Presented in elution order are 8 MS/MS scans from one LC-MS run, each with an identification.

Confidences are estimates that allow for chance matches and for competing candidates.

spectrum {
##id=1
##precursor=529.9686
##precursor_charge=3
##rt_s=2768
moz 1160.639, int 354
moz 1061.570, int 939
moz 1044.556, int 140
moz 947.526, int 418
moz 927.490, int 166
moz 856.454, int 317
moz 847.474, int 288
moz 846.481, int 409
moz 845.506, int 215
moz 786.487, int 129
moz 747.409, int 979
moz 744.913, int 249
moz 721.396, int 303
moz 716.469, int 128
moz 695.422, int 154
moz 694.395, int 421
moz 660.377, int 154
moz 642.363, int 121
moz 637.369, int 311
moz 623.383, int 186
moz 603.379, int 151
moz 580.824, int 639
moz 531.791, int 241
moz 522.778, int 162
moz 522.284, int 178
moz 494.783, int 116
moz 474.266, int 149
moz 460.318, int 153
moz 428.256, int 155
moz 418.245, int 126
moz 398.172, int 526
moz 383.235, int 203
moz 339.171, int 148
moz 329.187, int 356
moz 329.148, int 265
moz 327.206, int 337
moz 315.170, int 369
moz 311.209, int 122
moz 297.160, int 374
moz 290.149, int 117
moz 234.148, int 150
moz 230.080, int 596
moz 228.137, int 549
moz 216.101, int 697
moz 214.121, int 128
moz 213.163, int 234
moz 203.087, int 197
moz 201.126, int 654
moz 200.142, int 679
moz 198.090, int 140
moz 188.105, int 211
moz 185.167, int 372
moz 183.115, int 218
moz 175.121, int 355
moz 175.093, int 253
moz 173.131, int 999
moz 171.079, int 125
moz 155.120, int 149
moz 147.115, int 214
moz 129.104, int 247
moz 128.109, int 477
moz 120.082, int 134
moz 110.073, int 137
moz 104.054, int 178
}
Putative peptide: VTNLVNTVSELKDR
Probability: 0.99
Modified residues: none; Chemical formula: C67H118N20O24; Calculated monoisotopic mass: 1586.8628 Da; Order not fixed by the main ion series: E10-L11
Peak assignments:
173.131 a(2)
175.121 y(1)
183.115 b(2)-H2O
185.167 internal LV-CO
188.105 internal TN-CO
198.090 internal TN-H2O
200.142 internal NL-CO
201.126 b(2)
213.163 internal LV
214.121 internal VN
216.101 internal TN
228.137 internal NL
290.149 y(2)
297.160 b(3)-H2O
315.170 b(3)
327.206 internal NLV
329.187 internal TNL
418.245 y(3)
428.256 b(4)
474.266 y(8)++
522.284 y(9)-H2O++
522.778 y(9)-NH3++
580.824 y(10)++
637.369 y(11)++
642.363 y(5)-H2O
660.377 y(5)
694.395 y(12)++
744.913 y(13)++
747.409 y(6)
846.481 y(7)
947.526 y(8)
1061.570 y(9)
1160.639 y(10)

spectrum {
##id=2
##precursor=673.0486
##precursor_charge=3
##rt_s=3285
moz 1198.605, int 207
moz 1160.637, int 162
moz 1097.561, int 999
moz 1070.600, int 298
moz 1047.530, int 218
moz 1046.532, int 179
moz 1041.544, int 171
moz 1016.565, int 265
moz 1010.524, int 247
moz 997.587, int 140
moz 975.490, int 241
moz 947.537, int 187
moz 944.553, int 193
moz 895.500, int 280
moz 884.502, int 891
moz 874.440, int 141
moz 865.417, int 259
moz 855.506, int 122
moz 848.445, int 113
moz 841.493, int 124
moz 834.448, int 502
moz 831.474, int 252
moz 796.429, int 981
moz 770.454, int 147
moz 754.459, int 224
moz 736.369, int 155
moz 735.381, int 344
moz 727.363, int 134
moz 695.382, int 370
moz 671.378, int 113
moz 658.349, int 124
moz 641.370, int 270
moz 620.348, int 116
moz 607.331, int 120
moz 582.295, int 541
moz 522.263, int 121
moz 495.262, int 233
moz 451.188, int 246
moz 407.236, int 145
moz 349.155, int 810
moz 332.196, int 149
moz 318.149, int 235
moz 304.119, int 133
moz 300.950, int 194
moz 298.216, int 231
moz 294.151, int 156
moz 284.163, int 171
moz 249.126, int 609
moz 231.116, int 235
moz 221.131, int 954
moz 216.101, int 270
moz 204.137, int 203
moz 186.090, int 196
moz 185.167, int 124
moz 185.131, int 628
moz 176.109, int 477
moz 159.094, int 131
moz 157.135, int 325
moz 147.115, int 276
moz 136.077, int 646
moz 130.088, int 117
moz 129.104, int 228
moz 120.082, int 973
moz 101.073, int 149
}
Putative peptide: KALEQALSTQIVDNVLM(ox)K
Probability: 0.90
Modified residues: oxidation on M17; Chemical formula: C87H153N23O29S; Calculated monoisotopic mass: 2016.0925 Da; Order not fixed by the main ion series: K1-A6, T9-Q10, N14-V15
Peak assignments:
101.073 imm(Q)
129.104 y(1)-H2O
130.088 y(1)-NH3
147.115 y(1)
294.151 y(2)
407.236 y(3)
620.348 y(5)
641.370 b(6)
671.378 y(6)-CH4SO
735.381 y(6)
754.459 b(7)
770.454 y(7)-CH4SO
834.448 y(7)
841.493 b(8)
947.537 y(8)
1070.600 b(10)
Another precursor seems to contribute: FTSDVTLSYQGK/2 at m/z 673.35, with y(2) 204.137, b(2) 249.126, y(3) 332.196, b(4) 451.188, y(4) 495.262, y(5) 582.295, y(6) 695.382, y(7) 796.429, y(8) 895.500, y(9) 1010.524, y(10) 1097.561, y(11) 1198.605

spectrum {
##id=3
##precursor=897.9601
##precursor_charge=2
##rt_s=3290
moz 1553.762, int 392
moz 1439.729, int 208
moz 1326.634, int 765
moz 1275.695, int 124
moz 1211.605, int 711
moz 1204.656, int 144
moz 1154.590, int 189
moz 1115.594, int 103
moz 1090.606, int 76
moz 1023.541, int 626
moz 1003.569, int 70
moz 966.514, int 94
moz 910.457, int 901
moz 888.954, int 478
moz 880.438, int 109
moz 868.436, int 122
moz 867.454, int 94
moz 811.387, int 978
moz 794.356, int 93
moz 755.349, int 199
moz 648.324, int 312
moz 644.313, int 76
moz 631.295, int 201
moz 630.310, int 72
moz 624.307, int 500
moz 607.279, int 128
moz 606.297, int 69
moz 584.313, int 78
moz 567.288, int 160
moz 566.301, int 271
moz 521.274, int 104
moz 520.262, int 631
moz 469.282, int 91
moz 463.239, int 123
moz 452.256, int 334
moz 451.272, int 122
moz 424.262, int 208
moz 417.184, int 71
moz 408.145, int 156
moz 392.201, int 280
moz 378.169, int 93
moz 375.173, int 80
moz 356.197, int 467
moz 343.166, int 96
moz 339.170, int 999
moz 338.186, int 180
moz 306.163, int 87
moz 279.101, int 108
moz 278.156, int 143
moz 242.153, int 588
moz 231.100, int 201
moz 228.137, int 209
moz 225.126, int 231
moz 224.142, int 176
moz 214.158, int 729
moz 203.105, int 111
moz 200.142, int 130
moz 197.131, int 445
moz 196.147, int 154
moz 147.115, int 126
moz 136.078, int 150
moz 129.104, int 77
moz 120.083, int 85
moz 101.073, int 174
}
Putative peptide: QLNLDGMIVYQGANMK
Probability: 0.99
Modified residues: none; Chemical formula: C77H127N21O24S2; Calculated monoisotopic mass: 1793.8804 Da; Order not fixed by the main ion series: Q1-L2
Peak assignments:
101.073 a(1)
129.104 y(1)-H2O
136.078 imm(Y)
147.115 y(1)
200.142 internal LN-CO
214.158 a(2)
224.142 b(2)-H2O
225.126 b(2)-NH3
228.137 internal LN
242.153 b(2)
278.156 y(2)
338.186 b(3)-H2O
339.170 b(3)-NH3
343.166 internal NLD
356.197 b(3)
375.173 y(3)-NH3
392.201 y(3)
417.184 internal LDGM
451.272 b(4)-H2O
452.256 b(4)-NH3
463.239 y(4)
469.282 b(4)
520.262 y(5)
566.301 b(5)-H2O
567.288 b(5)-NH3
584.313 b(5)
624.307 b(6)-NH3
631.295 y(6)-NH3
648.324 y(6)
755.349 b(7)-NH3
794.356 y(7)-NH3
811.387 y(7)
867.454 b(8)-H2O
868.436 b(8)-NH3
888.954 precursor-H2O++
910.457 y(8)
966.514 b(9)-H2O
1023.541 y(9)
1154.590 y(10)
1211.605 y(11)
1326.634 y(12)
1439.729 y(13)
1553.762 y(14)
Another precursor seems to contribute: YDELANSTEILETGIK/2 at m/z 898.46, with b(2) 279.101, b(3) 408.145, y(10) 1090.606, y(11) 1204.656, y(12) 1275.695

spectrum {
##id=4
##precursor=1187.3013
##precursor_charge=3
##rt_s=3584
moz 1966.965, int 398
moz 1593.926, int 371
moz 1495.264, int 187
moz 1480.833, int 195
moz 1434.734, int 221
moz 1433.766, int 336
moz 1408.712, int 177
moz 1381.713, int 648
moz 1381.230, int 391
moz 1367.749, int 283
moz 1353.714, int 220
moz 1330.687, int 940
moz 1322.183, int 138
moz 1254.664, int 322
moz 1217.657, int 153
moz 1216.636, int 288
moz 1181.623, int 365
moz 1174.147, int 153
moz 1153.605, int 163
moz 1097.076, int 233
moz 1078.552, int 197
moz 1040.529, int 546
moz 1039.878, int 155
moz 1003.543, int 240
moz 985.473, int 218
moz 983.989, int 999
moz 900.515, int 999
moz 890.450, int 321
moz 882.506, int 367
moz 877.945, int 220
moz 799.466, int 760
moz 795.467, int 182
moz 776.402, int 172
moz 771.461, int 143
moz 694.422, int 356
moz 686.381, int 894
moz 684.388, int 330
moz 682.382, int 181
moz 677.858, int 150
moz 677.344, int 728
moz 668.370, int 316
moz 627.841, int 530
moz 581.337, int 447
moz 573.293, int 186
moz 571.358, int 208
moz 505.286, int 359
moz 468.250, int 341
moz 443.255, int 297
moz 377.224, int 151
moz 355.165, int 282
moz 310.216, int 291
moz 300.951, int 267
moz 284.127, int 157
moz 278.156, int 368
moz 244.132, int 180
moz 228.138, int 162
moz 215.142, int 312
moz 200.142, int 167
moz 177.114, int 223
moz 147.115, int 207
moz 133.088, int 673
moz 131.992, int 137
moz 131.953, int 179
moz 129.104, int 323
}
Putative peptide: LTIDKDITPGEAIIIPDNTWHNVINVGDQVMK
Probability: 0.99
Modified residues: none; Chemical formula: C158H255N41O50S; Calculated monoisotopic mass: 3558.8392 Da; From protein: Cupin type-2 domain-containing protein (C122C_0152, A0ABP2B971); Order not fixed by the main ion series: L1-T2, I3-D4, P9-A12, P16-D17, N18-W20, N22-V23, V26-D28
Peak assignments:
129.104 y(1)-H2O
147.115 y(1)
200.142 internal IN-CO
215.142 b(2)
228.138 internal IN
244.132 internal DK
278.156 y(2)
284.127 internal PGE
310.216 b(3)-H2O
355.165 internal PGEA
377.224 y(3)
443.255 b(4)
468.250 internal PGEAI
505.286 y(4)
571.358 b(5)
581.337 internal PGEAII
627.841 b(12)++
668.370 b(6)-H2O
677.344 y(12)++
684.388 b(13)++
686.381 b(6)
776.402 y(7)
799.466 b(7)
877.945 y(15)++
882.506 b(8)-H2O
890.450 y(8)
900.515 b(8)
983.989 y(17)++
1003.543 y(9)
1040.529 y(18)++
1097.076 y(19)++
1153.605 y(20)++
1181.623 precursor-NH3+++
1216.636 y(11)
1254.664 b(12)
1322.183 y(24)-NH3++
1330.687 y(24)++
1353.714 y(12)
1367.749 b(13)
1381.230 y(25)++
1433.766 b(26)-NH3++
1480.833 b(14)
1495.264 y(27)++
1593.926 b(15)
1966.965 y(17)

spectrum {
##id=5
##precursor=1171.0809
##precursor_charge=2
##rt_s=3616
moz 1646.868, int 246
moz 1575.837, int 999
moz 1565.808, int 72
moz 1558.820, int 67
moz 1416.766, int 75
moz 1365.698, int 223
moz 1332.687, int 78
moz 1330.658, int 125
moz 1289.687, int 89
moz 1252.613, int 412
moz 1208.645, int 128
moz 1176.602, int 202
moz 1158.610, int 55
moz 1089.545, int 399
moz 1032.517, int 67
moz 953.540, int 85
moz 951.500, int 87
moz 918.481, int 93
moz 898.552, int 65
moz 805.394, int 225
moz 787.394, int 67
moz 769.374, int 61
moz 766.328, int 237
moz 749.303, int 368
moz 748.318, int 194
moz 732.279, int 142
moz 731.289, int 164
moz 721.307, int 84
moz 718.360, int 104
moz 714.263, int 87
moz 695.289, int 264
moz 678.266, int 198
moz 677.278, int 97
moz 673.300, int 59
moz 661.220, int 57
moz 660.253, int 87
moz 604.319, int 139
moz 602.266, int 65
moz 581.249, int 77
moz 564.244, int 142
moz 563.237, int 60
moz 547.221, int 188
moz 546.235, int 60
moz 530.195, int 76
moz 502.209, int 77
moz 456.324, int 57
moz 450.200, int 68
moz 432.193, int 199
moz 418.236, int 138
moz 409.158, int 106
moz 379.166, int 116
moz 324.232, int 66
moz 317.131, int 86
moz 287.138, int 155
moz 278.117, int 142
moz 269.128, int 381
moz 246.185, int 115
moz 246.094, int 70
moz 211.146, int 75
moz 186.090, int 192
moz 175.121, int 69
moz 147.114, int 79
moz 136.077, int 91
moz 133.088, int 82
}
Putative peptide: NATYNMAPIIYGNLANW(ox)GDVK
Probability: 0.99
Modified residues: oxidation on W17; Chemical formula: C105H157N27O32S; Calculated monoisotopic mass: 2340.1209 Da; From protein: Putative hemin transport system permease protein HrtB (KII88_06095, A0AB35FZY4); Order not fixed by the main ion series: N1-A2, P8-I9, A15-W17, G18-D19
Peak assignments:
136.077 imm(Y)
147.114 y(1)
186.090 b(2)
211.146 internal PI
246.094 internal NM
246.185 y(2)
269.128 b(3)-H2O
278.117 internal YN
287.138 b(3)
317.131 internal NMA
324.232 internal PII
379.166 internal TYN
409.158 internal YNM
418.236 y(4)
432.193 b(4)-H2O
450.200 b(4)
546.235 b(5)-H2O
547.221 b(5)-NH3
564.244 b(5)
677.278 b(6)-H2O
678.266 b(6)-NH3
695.289 b(6)
748.318 b(7)-H2O
749.303 b(7)-NH3
766.328 b(7)
787.394 y(7)-H2O
805.394 y(7)
918.481 y(8)
1032.517 y(9)
1089.545 b(10)
1252.613 b(11)
1365.698 y(12)
1558.820 y(14)-NH3
1575.837 y(14)
1646.868 y(15)

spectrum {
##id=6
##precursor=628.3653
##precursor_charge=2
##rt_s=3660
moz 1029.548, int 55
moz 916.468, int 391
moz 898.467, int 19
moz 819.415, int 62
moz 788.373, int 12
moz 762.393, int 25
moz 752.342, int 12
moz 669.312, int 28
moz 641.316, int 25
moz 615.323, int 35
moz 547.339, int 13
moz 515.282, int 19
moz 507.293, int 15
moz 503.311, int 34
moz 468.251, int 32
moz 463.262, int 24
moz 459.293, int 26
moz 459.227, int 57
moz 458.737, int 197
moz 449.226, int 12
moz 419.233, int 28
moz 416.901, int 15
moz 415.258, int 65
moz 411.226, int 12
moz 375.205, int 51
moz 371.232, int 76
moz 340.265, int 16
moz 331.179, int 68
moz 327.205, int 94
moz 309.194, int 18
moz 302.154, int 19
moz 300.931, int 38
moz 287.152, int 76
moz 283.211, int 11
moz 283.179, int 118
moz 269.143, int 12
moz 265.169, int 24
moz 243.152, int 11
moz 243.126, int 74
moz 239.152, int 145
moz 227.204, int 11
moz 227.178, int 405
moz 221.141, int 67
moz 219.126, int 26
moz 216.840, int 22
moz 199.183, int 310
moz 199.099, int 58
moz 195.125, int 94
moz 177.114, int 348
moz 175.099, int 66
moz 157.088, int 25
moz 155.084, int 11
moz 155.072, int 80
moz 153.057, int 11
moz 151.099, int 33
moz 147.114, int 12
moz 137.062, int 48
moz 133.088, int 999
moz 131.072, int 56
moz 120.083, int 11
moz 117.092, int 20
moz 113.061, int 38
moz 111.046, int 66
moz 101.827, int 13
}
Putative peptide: LIIPGFFGYTK
Probability: 0.99
Modified residues: none; Chemical formula: C64H94N12O14; Calculated monoisotopic mass: 1254.7012 Da; Order not fixed by the main ion series: Y9-T10
Peak assignments:
120.083 imm(F)
147.114 y(1)
199.183 a(2)
227.178 b(2)
302.154 internal PGF
340.265 b(3)
411.226 y(3)
449.226 internal PGFF
458.737 y(8)++
468.251 y(4)
515.282 y(9)++
615.323 y(5)
669.312 internal PGFFGY
762.393 y(6)
819.415 y(7)
898.467 y(8)-H2O
916.468 y(8)
1029.548 y(9)

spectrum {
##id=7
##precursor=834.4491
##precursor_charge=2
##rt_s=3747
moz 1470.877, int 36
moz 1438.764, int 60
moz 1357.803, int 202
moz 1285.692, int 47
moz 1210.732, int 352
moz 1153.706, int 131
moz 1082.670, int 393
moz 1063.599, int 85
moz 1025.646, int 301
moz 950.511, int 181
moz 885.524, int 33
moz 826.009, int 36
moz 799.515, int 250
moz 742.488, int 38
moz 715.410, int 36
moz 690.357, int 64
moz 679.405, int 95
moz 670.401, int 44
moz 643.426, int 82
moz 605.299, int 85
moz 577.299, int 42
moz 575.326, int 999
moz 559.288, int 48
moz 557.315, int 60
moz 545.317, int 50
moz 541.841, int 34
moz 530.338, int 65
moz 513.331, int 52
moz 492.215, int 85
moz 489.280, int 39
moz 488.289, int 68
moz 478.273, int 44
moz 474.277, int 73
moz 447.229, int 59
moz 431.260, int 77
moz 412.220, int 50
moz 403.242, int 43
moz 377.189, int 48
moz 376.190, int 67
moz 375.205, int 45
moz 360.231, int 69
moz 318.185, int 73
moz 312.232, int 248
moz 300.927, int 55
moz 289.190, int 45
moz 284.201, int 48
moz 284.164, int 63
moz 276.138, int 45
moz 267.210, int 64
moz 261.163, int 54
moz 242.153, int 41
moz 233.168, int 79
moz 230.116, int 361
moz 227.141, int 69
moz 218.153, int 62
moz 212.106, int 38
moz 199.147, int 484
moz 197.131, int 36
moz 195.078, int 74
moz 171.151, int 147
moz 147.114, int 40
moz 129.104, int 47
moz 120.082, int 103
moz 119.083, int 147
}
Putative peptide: TQFDLIFLDPPYAK
Probability: 0.99
Modified residues: none; Chemical formula: C81H118N16O22; Calculated monoisotopic mass: 1666.8607 Da; From protein: 16S rRNA (Guanine(966)-N(2))-methyltransferase RsmD (rsmD, A0A9Q3XV36); Order not fixed by the main ion series: T1-Q2, F7-L8, P11-Y12
Peak assignments:
120.082 imm(F)
129.104 y(1)-H2O
147.114 y(1)
212.106 b(2)-H2O
218.153 y(2)
230.116 b(2)
376.190 internal FDL
377.189 b(3)
478.273 y(4)
489.280 internal FDLI
492.215 b(4)
575.326 y(5)
605.299 b(5)
690.357 y(6)
950.511 y(8)
1063.599 y(9)
1438.764 y(12)

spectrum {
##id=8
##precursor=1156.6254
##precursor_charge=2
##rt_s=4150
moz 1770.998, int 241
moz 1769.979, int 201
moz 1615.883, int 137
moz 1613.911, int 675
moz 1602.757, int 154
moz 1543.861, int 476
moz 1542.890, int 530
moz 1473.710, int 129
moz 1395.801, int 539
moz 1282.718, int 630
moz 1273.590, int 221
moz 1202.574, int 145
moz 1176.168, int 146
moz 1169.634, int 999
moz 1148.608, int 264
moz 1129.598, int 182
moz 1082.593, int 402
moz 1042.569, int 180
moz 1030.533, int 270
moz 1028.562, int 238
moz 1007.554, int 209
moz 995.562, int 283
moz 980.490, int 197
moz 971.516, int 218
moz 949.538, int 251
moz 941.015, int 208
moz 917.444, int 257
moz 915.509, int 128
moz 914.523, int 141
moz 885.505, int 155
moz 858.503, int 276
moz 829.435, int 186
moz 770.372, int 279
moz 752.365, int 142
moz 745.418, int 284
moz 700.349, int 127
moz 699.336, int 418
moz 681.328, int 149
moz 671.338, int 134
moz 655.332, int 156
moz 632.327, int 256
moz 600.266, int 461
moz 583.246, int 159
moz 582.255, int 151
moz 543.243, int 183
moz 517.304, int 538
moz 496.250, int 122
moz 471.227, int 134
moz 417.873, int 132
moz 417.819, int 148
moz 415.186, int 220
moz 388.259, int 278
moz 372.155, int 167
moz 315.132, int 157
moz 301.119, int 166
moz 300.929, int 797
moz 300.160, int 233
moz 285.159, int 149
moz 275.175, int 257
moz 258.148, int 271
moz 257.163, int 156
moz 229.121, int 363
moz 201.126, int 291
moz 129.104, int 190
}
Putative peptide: DLADQGVAFLISSHLLDELQK
Probability: 0.99
Modified residues: none; Chemical formula: C103H166N26O34; Calculated monoisotopic mass: 2311.2060 Da; Order not fixed by the main ion series: D1-L2, Q20-K21
Peak assignments:
129.104 y(1)-H2O
201.126 a(2)
229.121 b(2)
257.163 y(2)-H2O
258.148 y(2)-NH3
275.175 y(2)
285.159 internal QGV
300.160 b(3)
301.119 internal DQG
315.132 internal ADQ
372.155 internal ADQG
388.259 y(3)
415.186 b(4)
517.304 y(4)
543.243 b(5)
582.255 b(6)-H2O
583.246 b(6)-NH3
600.266 b(6)
632.327 y(5)
681.328 b(7)-H2O
699.336 b(7)
745.418 y(6)
752.365 b(8)-H2O
770.372 b(8)
858.503 y(7)
885.505 y(16)++
917.444 b(9)
941.015 y(17)-NH3++
949.538 y(17)++
995.562 y(8)
1030.533 b(10)
1042.569 y(19)++
1082.593 y(9)
1169.634 y(10)
1282.718 y(11)
1395.801 y(12)
1542.890 y(13)
1613.911 y(14)
1769.979 y(16)

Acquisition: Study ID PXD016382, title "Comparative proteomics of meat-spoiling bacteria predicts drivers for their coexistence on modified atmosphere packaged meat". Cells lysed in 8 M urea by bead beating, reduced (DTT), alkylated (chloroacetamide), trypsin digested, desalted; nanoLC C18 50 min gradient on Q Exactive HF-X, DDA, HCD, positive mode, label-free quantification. The sample: material: bacterial cells; medium: meat simulation medium; time: exponential growth phase. Digestion was done with trypsin. Fragmentation was carried out by HCD, with Q Exactive HF-X as the instrument.